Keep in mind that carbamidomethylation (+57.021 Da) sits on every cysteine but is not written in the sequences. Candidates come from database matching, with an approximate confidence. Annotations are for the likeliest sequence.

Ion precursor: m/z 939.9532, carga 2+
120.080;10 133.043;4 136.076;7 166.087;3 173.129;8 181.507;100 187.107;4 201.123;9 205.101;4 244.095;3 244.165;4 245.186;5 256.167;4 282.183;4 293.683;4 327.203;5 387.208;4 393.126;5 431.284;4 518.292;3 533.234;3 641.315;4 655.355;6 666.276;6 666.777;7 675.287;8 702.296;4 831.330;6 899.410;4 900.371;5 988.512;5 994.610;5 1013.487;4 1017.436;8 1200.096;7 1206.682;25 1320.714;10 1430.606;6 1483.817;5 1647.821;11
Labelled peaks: y2 at 245.186; y4 at 431.284; b12-18^2+ at 666.276; b12-17^2+ at 666.777; b12^2+ at 675.287; b6 at 702.296; b7 at 831.330; b8-18 at 900.371; b9 at 1017.436; b13-18 at 1430.606
Possible sequences:
- EDDKDVESVMNSVVSLL, very likely
Monoisotopic mass: 1877.8928 Da | Share of listed intensity explained: 18% | Cleavages seen: 6 of 16 | Protein match: Eukaryotic translation initiation factor 3 subunit M (EIF3M, Q7L2H7) | Position in protein: 55-71 | Taxon: Homo sapiens | Residues the ladder does not order: E1-V6, S8-V9, M10-S12, V14-S15

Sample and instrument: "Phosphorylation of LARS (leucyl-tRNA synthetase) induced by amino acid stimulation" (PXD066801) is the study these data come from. Origin (species): Homo sapiens. The sample: strain: HEK293T; material: cells; genotype: overexpression of FLAG-tagged LARS; extract: anti-FLAG affinity purification, in-gel digest of LARS band. Proteins were proteolysed with trypsin. Acquisition was done on Orbitrap Eclipse.